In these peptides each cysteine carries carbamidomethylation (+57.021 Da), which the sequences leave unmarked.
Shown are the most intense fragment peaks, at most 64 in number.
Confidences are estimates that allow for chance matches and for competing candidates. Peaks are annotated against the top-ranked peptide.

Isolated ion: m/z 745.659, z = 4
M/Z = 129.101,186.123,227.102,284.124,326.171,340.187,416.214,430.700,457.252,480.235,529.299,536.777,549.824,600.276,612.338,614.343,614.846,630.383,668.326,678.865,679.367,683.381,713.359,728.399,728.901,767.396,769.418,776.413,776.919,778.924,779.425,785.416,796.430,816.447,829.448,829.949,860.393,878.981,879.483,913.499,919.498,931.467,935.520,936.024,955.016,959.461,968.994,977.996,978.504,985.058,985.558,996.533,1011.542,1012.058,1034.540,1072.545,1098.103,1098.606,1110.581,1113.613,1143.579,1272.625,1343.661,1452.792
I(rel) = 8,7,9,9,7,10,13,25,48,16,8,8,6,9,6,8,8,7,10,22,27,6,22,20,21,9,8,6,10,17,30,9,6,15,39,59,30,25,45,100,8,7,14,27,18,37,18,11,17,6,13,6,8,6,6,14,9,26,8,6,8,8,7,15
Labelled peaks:
  549.824 y10^2
  614.343 y11^2 +E
  678.865 y12^2 +E
  728.399 y13^2 +V
  778.924 y14^2 +T
  829.448 y15^2 +T
  878.981 y16^2 +V
  935.520 y17^2 +I
  985.058 y18^2 +V
  1098.103 y20^2 +PE
  416.214 b4
  529.299 b5 +L
  785.416 b7 +QQ
  1110.581 b10 +PEV
  326.171 internal-PEV
  614.846 y11^2 M+1
  679.367 y12^2 M+1
  728.901 y13^2 M+1
  779.425 y14^2 M+1
  829.949 y15^2 M+1
  879.483 y16^2 M+1
  936.024 y17^2 M+1
  985.558 y18^2 M+1
Suggested sequence: SSQLLQQPEVIVTTVEEVSSNARPLVR, probable, 90%
Molecular formula: C128H219N37O44 | Monoisotopic mass: 2978.6037 Da | Explained intensity: 42% | Bond coverage: 12 of 26 | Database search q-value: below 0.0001 | Protein: K(+) efflux antiporter 2 (KIW84_045189, A0A9D4XHX9) | Protein's organism: Pisum sativum
Likely also present: NREEALM(+15.99)VLAEAGKPLESLPADLAEAVK/4 at m/z 745.90, with b5 600.276, y6 630.383, b6 713.359, y8 816.447, b7 860.393, y9 913.499, b8 959.461, b9 1072.545, y11 1113.613, b10 1143.579, b11 1272.625, b12 1343.661, y14 1452.792

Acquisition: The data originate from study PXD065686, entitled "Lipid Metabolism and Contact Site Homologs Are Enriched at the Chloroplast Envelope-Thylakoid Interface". Derived from Lathyrus oleraceus. Sample details: material: chloroplast membrane fraction; extract: sucrose gradient membrane fraction, in-gel tryptic digest. Proteins were cut into peptides with trypsin. The mass spectrometer used for acquisition was Orbitrap Eclipse.